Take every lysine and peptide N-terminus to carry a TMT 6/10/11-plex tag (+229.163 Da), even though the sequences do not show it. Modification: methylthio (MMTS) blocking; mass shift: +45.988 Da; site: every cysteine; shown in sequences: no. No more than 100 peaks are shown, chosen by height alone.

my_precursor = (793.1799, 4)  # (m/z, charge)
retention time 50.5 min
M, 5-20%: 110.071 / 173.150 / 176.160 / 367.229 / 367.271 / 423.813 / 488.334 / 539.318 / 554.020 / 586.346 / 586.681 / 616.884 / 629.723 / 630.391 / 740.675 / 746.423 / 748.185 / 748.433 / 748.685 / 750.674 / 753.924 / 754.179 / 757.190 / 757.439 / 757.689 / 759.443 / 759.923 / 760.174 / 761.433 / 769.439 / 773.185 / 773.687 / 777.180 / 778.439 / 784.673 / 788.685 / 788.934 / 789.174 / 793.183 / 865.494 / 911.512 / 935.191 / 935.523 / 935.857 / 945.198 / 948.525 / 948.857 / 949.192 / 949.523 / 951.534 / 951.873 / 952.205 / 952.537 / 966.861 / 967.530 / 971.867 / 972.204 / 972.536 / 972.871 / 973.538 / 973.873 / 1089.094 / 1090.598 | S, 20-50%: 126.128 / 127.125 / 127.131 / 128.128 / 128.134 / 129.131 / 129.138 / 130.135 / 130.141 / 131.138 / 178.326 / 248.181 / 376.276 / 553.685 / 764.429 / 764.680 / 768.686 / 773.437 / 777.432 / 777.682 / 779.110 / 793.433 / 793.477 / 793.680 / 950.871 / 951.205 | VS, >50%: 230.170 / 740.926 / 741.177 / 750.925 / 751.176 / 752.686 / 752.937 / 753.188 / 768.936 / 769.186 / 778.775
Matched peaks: 376.276 is y1 +K; 367.271 is y2^2 +K; 423.813 is y3^2 +I; 488.334 is y4^2 +E; 616.884 is y6^2 +QE; 586.346 is y8^3 +KS[+79.9663]; 367.229 is b1 +H; 764.429 is b5-64; 768.686 is parent-98^4; 777.180 is parent-64^4; 788.685 is parent-18^4; 793.183 is parent^4; 110.071 is immonium H; 230.170 is tag ion; 126.128 is reporter ion; 127.125 is reporter ion; 127.131 is reporter ion; 128.128 is reporter ion; 128.134 is reporter ion; 129.131 is reporter ion; 129.138 is reporter ion; 130.135 is reporter ion; 130.141 is reporter ion; 131.138 is reporter ion; 586.681 is y8^3 iso1; 768.936 is parent-98^4 iso1; 769.186 is parent-98^4 iso2; 769.439 is parent-98^4 iso3; 777.432 is parent-64^4 iso1; 777.682 is parent-64^4 iso2; 788.934 is parent-18^4 iso1; 793.433 is parent^4 iso1; 793.680 is parent^4 iso2
Likeliest peptide: HSNLM[+15.9949]LEDLDKS[+79.9663]QEEIKK
Confidence in the match: probable
Precursor mass error: -0.3 ppm; Bond coverage: 7 of 17; Protein match: Protein 4.1 (Epb41, P48193); Species: Mus musculus; Neutral mass: 3168.690 Da; Residues the ladder does not order: S2-D10, K11-S12, Q13-E14

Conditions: Sample source (organism): Mus musculus. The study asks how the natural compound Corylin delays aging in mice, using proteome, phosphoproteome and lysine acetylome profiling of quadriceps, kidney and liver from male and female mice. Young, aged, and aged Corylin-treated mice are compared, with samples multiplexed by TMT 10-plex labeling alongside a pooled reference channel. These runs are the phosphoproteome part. Sample details: strain: C57BL/6J; material: quadriceps muscle; extract: TiO2 phosphopeptide enrichment (acetyl-lysine flow-through); sex: male; mixed groups: young, aged, aged + Corylin, pooled reference. Protease used: trypsin. Instrument for these spectra: Orbitrap Fusion Lumos.